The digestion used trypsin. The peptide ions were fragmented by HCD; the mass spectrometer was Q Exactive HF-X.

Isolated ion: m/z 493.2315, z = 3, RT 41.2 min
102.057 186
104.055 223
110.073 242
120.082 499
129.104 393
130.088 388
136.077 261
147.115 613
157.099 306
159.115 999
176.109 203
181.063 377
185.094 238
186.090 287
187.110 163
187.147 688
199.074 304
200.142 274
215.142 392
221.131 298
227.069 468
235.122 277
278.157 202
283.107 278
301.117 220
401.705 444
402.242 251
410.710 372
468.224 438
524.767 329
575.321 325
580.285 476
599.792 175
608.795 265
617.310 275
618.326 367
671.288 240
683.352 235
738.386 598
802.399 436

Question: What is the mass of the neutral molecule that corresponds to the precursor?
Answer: M = (m/z − 1.00728) × 3 = 1476.673 Da.

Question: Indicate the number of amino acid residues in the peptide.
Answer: 12 residues long.

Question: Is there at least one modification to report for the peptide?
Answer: No reportable modification.

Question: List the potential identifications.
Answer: EDGQLDHYELMK (0.99)

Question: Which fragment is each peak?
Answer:
147.115	y1
580.285	y9-NH3(2+)
227.069	b2-H2O
401.705	y6-H2O(2+)
468.224	y7(2+)
802.399	y6-H2O
129.104	y1-H2O
130.088	y1-NH3
410.710	y6(2+)
524.767	y8(2+)
186.090	int(GQ)
617.310	y10(2+)
608.795	y10-NH3(2+)
136.077	imm Y
110.073	imm H
683.352	y5
104.055	imm M
301.117	int(DGQ)
278.157	y2
102.057	a1

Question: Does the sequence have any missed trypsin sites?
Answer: No site was missed.

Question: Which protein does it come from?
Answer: DNA-directed RNA polymerase subunit beta (rpoB, A0AB35G0Y6, Leuconostoc gelidum), residues 701 to 712 (shared; other genes: 1).